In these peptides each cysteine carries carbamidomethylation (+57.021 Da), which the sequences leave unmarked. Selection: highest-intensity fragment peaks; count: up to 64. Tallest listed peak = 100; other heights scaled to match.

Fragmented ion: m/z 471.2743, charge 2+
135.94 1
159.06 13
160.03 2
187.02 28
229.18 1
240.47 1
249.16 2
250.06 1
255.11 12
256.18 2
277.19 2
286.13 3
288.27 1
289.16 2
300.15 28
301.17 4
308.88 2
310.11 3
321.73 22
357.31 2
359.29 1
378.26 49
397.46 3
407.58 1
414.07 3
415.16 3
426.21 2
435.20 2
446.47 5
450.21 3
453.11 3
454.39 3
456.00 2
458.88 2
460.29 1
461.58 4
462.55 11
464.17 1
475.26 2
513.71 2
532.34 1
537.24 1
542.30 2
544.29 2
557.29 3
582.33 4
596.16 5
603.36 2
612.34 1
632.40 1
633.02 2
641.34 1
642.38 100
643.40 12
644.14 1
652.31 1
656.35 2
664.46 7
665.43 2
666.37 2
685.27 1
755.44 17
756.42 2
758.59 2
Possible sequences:
1) SVIPADALR - 95%
Modifications: none
Chemical formula: C41H72N12O13
Explained intensity: 69%
Backbone bonds with an ion: 2 of 8
Protein: Uncharacterized protein (Tb11.03.0960, Q387N4)
Position in protein: 17-25
Organism: Trypanosoma brucei
Stretches of unproven order: S1-V2, P4-R9
Fragment assignments:
135.94 1 none
159.06 13 a2
160.03 2 none
187.02 28 b2
229.18 1 none
240.47 1 none
249.16 2 none
250.06 1 none
255.11 12 none
256.18 2 none
277.19 2 none
286.13 3 none
288.27 1 none
289.16 2 none
300.15 28 b3
301.17 4 none
308.88 2 none
310.11 3 none
321.73 22 y6^2
357.31 2 none
359.29 1 none
378.26 49 y7^2
397.46 3 none
407.58 1 none
414.07 3 none
415.16 3 none
426.21 2 none
435.20 2 none
446.47 5 none
450.21 3 b5-H2O
453.11 3 none
454.39 3 none
456.00 2 none
458.88 2 none
460.29 1 none
461.58 4 none
462.55 11 precursor-H2O^2
464.17 1 none
475.26 2 none
513.71 2 none
532.34 1 none
537.24 1 none
542.30 2 none
544.29 2 none
557.29 3 none
582.33 4 none
596.16 5 none
603.36 2 none
612.34 1 none
632.40 1 none
633.02 2 none
641.34 1 none
642.38 100 y6
643.40 12 y6 isotope
644.14 1 none
652.31 1 none
656.35 2 none
664.46 7 none
665.43 2 none
666.37 2 none
685.27 1 none
755.44 17 y7
756.42 2 y7 isotope
758.59 2 none

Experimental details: The sample derives from Trypanosoma brucei brucei TREU927. Sample conditions: strain: TREU927; material: affinity-purified mitoribosomal small subunit assembly intermediate. Protease used: trypsin. Instrument | LTQ Orbitrap Elite. Fragment tolerance: 0.5 m/z.